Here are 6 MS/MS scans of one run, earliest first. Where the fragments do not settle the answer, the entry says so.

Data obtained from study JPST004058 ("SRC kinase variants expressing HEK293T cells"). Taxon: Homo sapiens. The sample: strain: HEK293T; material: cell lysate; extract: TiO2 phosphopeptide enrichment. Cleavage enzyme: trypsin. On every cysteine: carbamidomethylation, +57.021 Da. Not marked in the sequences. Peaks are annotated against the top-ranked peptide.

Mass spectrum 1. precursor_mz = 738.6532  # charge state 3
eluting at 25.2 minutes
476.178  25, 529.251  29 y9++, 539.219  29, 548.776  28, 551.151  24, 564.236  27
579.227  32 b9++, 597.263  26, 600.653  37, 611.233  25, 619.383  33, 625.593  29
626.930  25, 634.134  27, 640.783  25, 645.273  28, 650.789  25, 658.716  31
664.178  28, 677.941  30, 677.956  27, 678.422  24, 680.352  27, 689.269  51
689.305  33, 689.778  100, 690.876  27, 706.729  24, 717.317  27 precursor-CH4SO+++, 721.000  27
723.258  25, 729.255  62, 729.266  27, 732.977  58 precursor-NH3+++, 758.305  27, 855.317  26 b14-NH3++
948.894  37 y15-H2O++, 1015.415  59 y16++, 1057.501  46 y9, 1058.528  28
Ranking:
1) ALDM[Oxidation]SY[Phospho]DHKPEDEVELAR [55%]

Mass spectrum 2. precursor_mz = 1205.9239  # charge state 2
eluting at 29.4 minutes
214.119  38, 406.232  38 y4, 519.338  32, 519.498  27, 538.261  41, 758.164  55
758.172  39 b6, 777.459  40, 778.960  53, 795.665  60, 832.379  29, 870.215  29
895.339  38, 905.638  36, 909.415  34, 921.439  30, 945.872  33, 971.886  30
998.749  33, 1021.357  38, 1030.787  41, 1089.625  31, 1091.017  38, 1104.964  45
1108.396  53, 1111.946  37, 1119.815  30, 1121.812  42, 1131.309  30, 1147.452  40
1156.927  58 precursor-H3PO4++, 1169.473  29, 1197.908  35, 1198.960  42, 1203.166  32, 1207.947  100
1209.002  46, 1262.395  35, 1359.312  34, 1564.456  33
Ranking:
1) CDS[Phospho]EGEEDEEDMEPCLTGTK [55%]

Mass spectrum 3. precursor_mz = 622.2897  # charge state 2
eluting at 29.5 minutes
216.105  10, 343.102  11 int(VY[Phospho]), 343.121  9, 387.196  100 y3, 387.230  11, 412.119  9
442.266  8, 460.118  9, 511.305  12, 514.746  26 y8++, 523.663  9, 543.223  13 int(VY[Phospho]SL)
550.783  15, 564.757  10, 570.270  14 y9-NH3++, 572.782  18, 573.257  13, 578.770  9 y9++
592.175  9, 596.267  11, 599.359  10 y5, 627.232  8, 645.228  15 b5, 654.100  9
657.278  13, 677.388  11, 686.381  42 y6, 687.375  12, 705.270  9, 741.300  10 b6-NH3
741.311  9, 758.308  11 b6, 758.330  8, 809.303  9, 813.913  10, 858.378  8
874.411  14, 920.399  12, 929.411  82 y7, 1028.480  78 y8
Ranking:
1) SQVY[Phospho]SLVPDR [99%]
Molecular formula: C51H83N14O20P
Cleavages seen: 7 of 9

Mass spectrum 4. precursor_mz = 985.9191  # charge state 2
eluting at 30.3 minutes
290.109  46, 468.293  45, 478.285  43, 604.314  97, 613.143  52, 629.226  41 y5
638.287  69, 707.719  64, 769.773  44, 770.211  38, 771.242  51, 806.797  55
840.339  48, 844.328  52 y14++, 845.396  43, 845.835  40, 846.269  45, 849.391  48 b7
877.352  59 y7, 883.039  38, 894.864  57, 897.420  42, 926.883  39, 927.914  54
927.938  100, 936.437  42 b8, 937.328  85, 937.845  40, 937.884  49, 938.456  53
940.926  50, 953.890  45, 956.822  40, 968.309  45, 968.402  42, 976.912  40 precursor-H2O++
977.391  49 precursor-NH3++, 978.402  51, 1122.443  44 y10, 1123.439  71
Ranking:
1) ALVNCQYSSATFS[Phospho]TGER [60%]
2) ALVNCQYSSATFST[Phospho]GER [25%]

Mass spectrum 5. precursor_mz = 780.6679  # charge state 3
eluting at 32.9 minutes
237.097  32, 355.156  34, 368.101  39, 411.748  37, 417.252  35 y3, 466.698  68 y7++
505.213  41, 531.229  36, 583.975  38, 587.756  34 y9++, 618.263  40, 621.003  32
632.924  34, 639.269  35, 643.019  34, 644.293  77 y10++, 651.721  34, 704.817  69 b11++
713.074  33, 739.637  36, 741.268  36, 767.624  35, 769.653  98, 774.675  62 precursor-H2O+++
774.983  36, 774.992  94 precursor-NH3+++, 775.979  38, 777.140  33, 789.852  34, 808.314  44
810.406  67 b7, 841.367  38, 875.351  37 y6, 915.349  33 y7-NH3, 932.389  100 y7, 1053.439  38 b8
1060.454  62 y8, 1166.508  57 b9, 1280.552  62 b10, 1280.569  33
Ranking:
1) LHDETLTY[Phospho]LNQGQSY[Phospho]EIR [50%]
2) LHDETLTY[Phospho]LNQGQS[Phospho]YEIR [40%]

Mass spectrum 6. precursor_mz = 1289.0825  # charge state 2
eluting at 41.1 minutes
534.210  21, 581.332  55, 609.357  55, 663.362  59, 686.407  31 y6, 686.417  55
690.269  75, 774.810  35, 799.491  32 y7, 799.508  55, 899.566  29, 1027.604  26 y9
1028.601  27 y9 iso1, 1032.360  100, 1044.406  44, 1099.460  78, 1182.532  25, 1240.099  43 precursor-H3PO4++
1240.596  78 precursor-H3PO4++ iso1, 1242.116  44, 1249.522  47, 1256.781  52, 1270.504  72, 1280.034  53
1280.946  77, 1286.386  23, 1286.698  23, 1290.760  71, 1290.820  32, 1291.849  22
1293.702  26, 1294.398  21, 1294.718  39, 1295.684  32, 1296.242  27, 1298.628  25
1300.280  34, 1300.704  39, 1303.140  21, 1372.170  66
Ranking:
1) ALSS[Phospho]LHGDDQDSEDEVLTIPEVK [40%]
2) ALS[Phospho]SLHGDDQDSEDEVLTIPEVK [15%]